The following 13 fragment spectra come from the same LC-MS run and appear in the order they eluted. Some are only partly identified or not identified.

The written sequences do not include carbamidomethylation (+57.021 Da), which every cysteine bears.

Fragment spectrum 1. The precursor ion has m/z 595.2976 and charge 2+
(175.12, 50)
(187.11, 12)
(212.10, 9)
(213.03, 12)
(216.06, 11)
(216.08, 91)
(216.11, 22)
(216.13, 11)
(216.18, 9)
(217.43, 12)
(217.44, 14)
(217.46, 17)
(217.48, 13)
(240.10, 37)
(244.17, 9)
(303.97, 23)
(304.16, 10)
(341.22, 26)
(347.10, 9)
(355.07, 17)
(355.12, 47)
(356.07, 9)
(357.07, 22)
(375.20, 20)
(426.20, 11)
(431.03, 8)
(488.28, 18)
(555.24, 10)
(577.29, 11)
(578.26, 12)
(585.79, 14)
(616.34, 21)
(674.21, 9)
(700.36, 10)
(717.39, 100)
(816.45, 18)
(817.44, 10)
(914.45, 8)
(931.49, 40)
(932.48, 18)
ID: EQDVTQLAER isolated at M+1 (0.99)
Calculated mass: 1187.5782 Da
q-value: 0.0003
Stretches of unproven order: E1-Q2
Peak assignments: {"175.12": "y1", "240.10": "b2-H2O", "304.16": "y2", "355.12": "b3-H2O", "375.20": "y3", "488.28": "y4", "555.24": "b5-H2O", "585.79": "precursor-H2O^2", "616.34": "y5", "700.36": "y6-NH3", "717.39": "y6", "816.45": "y7", "914.45": "y8-NH3", "931.49": "y8"}

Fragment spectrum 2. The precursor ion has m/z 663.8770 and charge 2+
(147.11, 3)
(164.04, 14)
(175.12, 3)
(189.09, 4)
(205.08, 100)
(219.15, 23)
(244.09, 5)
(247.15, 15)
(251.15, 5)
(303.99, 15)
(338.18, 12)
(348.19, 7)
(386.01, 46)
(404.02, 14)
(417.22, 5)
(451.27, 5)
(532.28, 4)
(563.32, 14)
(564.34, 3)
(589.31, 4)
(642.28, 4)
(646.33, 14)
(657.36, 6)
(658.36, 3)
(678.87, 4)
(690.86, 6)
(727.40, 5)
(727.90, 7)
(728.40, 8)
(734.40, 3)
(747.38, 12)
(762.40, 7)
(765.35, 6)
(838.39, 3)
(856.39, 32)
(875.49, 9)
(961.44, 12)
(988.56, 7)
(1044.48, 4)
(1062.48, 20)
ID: TVHLLAGVADTTK isolated at M+1 (0.85); else something unlisted (0.15)
Calculated mass: 1324.7351 Da
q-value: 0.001
Stretches of unproven order: T1-V2, A6-T12
Peak assignments: {"147.11": "y1", "338.18": "b3", "451.27": "b4", "563.32": "y11^2", "762.40": "y8", "875.49": "y9", "988.56": "y10"}

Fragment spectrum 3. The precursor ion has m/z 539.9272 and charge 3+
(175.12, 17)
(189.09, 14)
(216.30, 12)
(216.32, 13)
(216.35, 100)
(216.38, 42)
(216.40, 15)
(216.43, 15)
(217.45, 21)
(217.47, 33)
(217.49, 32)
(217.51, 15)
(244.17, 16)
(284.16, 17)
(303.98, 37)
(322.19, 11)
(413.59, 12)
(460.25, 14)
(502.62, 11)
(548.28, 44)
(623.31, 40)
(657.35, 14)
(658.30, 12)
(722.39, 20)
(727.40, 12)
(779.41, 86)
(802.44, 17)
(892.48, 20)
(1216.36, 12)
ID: TSIHNFMTHPEFR isolated at M+1 (0.90)
Calculated mass: 1615.7565 Da
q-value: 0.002
Stretches of unproven order: T1-S2, H4-H9, P10-E11
Peak assignments: {"175.12": "y1", "189.09": "b2", "284.16": "b3-H2O", "322.19": "y2", "548.28": "y4", "658.30": "y10^2"}

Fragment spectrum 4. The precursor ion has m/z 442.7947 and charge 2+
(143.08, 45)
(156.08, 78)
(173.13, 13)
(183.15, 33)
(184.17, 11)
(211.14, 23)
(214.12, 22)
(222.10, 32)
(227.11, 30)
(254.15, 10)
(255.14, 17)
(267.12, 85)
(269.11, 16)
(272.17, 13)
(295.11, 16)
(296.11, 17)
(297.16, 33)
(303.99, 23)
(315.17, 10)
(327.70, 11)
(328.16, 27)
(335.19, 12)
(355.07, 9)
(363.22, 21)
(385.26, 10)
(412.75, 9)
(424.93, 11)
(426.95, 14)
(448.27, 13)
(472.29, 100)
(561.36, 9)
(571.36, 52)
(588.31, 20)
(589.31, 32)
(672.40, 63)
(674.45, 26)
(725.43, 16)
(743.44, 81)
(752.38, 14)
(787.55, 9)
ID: PLIILTSK (0.75); else something unlisted (0.25)
Peak assignments: {"183.15": "a2", "211.14": "b2", "335.19": "y3", "448.27": "y4", "561.36": "y5", "674.45": "y6"}

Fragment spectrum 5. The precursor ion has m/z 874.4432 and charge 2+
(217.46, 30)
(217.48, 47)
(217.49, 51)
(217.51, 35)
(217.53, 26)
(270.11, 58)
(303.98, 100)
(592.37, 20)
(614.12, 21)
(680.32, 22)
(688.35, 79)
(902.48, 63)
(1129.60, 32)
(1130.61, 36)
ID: PGDYSVQVTLPESEVK (0.90)
Calculated mass: 1746.8676 Da
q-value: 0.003
Stretches of unproven order: P1-D3, Y4-V6, Q7-V8, T9-L10, P11-K16
Peak assignments: {"270.11": "b3", "688.35": "y6", "902.48": "y8", "1129.60": "y10", "1130.61": "y10 iso1"}

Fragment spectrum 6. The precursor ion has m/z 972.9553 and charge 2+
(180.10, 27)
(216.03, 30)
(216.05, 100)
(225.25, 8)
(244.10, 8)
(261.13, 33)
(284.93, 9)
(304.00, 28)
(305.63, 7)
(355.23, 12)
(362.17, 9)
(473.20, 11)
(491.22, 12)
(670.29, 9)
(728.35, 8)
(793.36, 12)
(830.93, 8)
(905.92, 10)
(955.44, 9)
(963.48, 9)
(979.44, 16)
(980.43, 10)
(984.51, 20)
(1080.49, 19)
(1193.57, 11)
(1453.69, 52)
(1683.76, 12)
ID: LM(ox)TEPYLTWCQQTTR isolated at M+1 (0.99)
Calculated mass: 1942.8917 Da
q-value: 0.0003
Stretches of unproven order: L1-M2, P5-Y6, C10-R15
Peak assignments: {"261.13": "b2", "362.17": "b3", "473.20": "b4-H2O", "491.22": "b4", "793.36": "y6", "979.44": "y7", "1080.49": "y8", "1193.57": "y9", "1453.69": "y11", "1683.76": "y13"}

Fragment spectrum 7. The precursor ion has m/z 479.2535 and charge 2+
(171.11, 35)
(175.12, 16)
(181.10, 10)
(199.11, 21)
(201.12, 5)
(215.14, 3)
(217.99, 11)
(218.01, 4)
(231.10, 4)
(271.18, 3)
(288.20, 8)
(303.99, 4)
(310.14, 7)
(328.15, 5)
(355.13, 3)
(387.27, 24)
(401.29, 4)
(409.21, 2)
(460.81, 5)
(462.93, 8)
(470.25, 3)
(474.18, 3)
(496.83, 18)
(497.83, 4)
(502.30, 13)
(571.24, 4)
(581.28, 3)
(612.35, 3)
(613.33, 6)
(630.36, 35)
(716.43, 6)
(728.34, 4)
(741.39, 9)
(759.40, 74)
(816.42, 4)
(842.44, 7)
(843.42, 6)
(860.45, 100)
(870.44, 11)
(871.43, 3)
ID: PTEQDVLR (0.99)
Calculated mass: 956.4927 Da
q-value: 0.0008
Specificity: one end was not made by the enzyme
Stretches of unproven order: none
Peak assignments: {"171.11": "a2", "175.12": "y1", "181.10": "b2-H2O", "199.11": "b2", "231.10": "int(TE)", "271.18": "y2-NH3", "288.20": "y2", "310.14": "b3-H2O", "328.15": "b3", "387.27": "y3", "470.25": "precursor-H2O^2", "474.18": "int(TEQD)", "502.30": "y4", "571.24": "b5", "612.35": "y5-H2O", "613.33": "y5-NH3", "630.36": "y5", "741.39": "y6-H2O", "759.40": "y6", "842.44": "y7-H2O", "843.42": "y7-NH3", "860.45": "y7"}

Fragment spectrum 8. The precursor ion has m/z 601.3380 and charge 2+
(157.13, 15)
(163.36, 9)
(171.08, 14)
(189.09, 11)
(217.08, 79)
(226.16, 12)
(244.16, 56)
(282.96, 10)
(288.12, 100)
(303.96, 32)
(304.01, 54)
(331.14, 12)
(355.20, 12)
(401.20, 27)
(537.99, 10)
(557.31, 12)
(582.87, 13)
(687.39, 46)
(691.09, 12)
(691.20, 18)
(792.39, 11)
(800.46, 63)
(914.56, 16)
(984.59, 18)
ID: TDALLAQMLPK isolated at M+1 (0.99)
Calculated mass: 1199.6584 Da
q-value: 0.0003
Stretches of unproven order: T1-D2, A6-L9, P10-K11
Peak assignments: {"189.09": "a2", "217.08": "b2", "226.16": "y2-H2O", "244.16": "y2", "288.12": "b3", "331.14": "int(AQM)", "401.20": "b4", "687.39": "y6", "800.46": "y7", "984.59": "y9"}

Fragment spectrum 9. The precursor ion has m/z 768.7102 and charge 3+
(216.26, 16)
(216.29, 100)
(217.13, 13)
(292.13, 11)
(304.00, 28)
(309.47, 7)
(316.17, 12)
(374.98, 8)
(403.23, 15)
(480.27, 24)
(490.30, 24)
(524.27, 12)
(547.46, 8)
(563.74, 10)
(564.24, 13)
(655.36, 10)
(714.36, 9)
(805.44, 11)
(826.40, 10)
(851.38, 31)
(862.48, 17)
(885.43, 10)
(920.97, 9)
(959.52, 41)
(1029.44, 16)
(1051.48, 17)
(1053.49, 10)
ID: YQVEHENEPFAPGPAFPFVK isolated at M+1 (0.90)
Calculated mass: 2302.1059 Da
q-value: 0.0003
Stretches of unproven order: Y1-Q2, V3-E8, F10-A11, P14-F16, P17-K20
Peak assignments: {"292.13": "b2", "316.17": "int(PFA)", "403.23": "y7^2", "480.27": "y9^2", "490.30": "y4", "563.74": "b9^2", "564.24": "b9^2 iso1", "862.48": "y8", "959.52": "y9", "1029.44": "b8"}

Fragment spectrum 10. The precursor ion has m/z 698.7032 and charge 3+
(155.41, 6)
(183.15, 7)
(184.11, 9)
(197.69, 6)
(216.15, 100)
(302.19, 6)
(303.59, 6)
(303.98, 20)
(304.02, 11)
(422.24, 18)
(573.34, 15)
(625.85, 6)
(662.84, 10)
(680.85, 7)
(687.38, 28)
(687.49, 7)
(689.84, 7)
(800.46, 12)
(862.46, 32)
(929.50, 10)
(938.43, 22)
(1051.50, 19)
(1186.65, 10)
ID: SGLLHEGDEILEINGVEIR isolated at M+1 (0.90)
Calculated mass: 2092.0800 Da
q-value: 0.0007
Stretches of unproven order: S1-E9, G15-R19
Peak assignments: {"573.34": "y5", "687.38": "y6", "800.46": "y7", "929.50": "y8", "938.43": "b9", "1051.50": "b10"}

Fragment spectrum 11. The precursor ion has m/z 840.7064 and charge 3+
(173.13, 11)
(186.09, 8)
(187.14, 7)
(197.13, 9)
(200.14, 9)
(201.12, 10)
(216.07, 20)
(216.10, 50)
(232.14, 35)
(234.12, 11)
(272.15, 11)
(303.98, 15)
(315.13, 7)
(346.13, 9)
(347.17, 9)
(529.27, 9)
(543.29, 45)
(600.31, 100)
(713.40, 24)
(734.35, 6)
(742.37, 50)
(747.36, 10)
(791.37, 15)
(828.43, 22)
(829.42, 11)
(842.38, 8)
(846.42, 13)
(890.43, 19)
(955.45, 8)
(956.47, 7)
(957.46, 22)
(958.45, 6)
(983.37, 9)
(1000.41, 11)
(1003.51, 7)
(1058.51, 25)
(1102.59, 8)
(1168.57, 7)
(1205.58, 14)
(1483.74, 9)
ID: NFDM(ox)DFTLGQEFTEDLGPVDGR isolated at M+1 (0.90)
Calculated mass: 2518.0958 Da
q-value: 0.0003
Stretches of unproven order: N1-L8, G9-E11, E14-D15, P18-V19, G21-R22
Peak assignments: {"186.09": "int(GQ)", "197.13": "int(PV)", "232.14": "y2", "234.12": "a2", "272.15": "y5^2", "315.13": "int(GQE)", "346.13": "int(TED)", "347.17": "y3", "543.29": "y5", "600.31": "y6", "713.40": "y7", "957.46": "y9", "983.37": "b8-NH3", "1000.41": "b8", "1058.51": "y10", "1205.58": "y11"}

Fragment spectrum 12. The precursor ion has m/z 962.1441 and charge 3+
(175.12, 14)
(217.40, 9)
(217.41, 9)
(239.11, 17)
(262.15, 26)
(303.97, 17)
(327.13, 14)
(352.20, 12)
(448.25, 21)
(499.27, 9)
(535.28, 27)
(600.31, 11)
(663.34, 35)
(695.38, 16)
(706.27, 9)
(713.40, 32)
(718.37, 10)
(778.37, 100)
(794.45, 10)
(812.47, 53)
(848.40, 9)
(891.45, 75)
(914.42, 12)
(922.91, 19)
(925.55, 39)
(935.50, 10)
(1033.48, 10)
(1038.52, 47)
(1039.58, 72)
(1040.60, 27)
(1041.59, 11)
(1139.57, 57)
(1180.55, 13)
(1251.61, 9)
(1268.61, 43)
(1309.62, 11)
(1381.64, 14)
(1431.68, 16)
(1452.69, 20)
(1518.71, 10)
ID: THLFTLVLNPDNSYETFIDQSSVSR isolated at M+1 (0.99)
Calculated mass: 2882.4087 Da
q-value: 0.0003
Stretches of unproven order: T1-H2, P10-N12, S22-V23
Peak assignments: {"175.12": "y1", "239.11": "b2", "262.15": "y2", "327.13": "int(NPD)", "352.20": "b3", "448.25": "y4", "499.27": "b4", "535.28": "y5", "600.31": "b5", "663.34": "y6", "695.38": "b6-H2O", "706.27": "int(PDNSYE)", "713.40": "b6", "718.37": "b13-NH3^2", "778.37": "y7", "794.45": "b7-H2O", "812.47": "b7", "891.45": "y8", "922.91": "y16^2", "925.55": "b8", "1038.52": "y9", "1139.57": "y10", "1268.61": "y11", "1431.68": "y12", "1518.71": "y13"}

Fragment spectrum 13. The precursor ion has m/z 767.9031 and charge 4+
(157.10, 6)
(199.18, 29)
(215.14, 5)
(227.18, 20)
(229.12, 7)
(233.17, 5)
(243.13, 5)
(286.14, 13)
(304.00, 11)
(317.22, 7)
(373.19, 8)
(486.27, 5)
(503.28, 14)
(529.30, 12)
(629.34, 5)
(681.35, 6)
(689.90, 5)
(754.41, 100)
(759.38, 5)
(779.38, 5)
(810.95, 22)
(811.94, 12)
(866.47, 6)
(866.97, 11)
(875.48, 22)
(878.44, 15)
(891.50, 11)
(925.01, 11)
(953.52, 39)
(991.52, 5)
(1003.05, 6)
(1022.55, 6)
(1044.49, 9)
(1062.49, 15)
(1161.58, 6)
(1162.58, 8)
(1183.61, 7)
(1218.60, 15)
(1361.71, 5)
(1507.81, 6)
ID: LIVGGMMGSSEVGVELPFQLMHPKPDAVK isolated at M+2 (0.90)
Calculated mass: 3065.5752 Da
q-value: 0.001
Stretches of unproven order: V3-E11, P17-L20, H22-K24, P25-D26, A27-K29
Peak assignments: {"157.10": "int(VG)", "199.18": "a2", "215.14": "int(EL-CO)", "227.18": "b2", "229.12": "int(EV)", "243.13": "int(EL)", "286.14": "int(EVG)", "317.22": "y3", "373.19": "int(PFQ)", "486.27": "int(LPFQ)", "503.28": "y13^3", "529.30": "y5", "754.41": "y13^2", "810.95": "y14^2", "866.47": "y15-H2O^2", "866.97": "y15-NH3^2", "875.48": "y15^2", "891.50": "y8", "925.01": "y16^2", "953.52": "y17^2", "1003.05": "y18^2", "1022.55": "y9", "1044.49": "b11-H2O", "1062.49": "b11", "1161.58": "b12", "1162.58": "b12 iso1", "1218.60": "b13", "1507.81": "y13"}

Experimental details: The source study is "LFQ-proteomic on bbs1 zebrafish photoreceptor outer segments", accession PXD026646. Biological source: Danio rerio. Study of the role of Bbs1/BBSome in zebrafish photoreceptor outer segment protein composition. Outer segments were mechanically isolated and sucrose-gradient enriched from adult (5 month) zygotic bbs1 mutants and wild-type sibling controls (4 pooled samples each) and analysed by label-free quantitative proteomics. Sample details: material: photoreceptor outer segments (retina); genotype: wild type sibling; time: adult, 5 months; extract: sucrose gradient enriched outer segments. The digesting enzyme was trypsin. Instrument: Q Exactive HF (fragmentation by HCD).